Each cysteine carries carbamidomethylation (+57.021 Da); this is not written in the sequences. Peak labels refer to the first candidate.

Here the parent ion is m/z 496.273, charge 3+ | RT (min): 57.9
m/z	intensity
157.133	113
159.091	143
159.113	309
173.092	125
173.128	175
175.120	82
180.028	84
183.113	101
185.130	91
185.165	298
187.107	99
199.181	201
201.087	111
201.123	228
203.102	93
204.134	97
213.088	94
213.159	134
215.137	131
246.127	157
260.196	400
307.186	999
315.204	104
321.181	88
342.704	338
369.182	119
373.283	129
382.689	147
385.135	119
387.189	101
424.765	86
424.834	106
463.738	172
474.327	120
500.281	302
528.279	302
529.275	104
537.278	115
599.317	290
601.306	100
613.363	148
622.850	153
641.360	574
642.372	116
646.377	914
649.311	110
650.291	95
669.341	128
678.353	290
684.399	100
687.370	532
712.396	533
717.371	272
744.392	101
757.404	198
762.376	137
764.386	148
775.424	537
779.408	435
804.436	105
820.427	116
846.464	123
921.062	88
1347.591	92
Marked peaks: {"260.196": "y2 +LK", "373.283": "y3 +I", "474.327": "y4 +T", "646.377": "y6 +GD", "775.424": "y7 +E", "846.464": "y8 +A", "622.850": "y11^2 +REL", "687.370": "y12^2 +E", "528.279": "b4", "641.360": "b5 +L", "321.181": "b5^2", "712.396": "b6 +A", "757.404": "y7-H2O", "678.353": "y12-H2O^2", "215.137": "a2", "500.281": "a4", "613.363": "a5", "387.189": "internal-GDTI"}
Candidate sequences:
* IERELAEGDTILK	0.99
Modifications: none
Chemical formula: C64H111N17O23
Monoisotopic mass: 1485.8039 Da
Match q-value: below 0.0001
Protein match: ATP synthase F(0) complex subunit e, mitochondrial (Atp5me, G3HED9)
Protein positions: 57-69
Organism: Cricetulus griseus
Residues whose order the peaks leave open: R3-E4, G8-D9, L12-K13

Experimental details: Taxonomy: Cricetulus griseus. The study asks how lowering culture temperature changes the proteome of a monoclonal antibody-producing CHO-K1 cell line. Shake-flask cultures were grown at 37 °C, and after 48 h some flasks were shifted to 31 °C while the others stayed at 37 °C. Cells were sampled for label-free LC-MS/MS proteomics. Conditions of this sample: strain: CHO-K1 (monoclonal antibody producing); material: cells; medium: SFM-II; treatment: 37 °C (no shift). Digestion protease: trypsin. Instrument: Orbitrap Eclipse, HCD.